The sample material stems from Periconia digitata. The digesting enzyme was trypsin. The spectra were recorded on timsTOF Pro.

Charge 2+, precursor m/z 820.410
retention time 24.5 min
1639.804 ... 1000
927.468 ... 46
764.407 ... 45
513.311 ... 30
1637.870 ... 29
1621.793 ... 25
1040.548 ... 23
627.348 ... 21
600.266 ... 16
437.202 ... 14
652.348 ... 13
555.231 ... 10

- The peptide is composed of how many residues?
  The peptide has 13 residues.

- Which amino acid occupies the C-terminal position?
  R, arginine.

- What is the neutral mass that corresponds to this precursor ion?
  The value is 1638.805 Da, the product of (m/z − 1.00728) and 2.

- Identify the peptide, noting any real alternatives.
  SSYVYLYHNPIQR [99%]

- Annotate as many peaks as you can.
  437.202,b_4
513.311,y_4
600.266,b_5
627.348,y_5
764.407,y_6
927.468,y_7
1040.548,y_8
1639.804,parent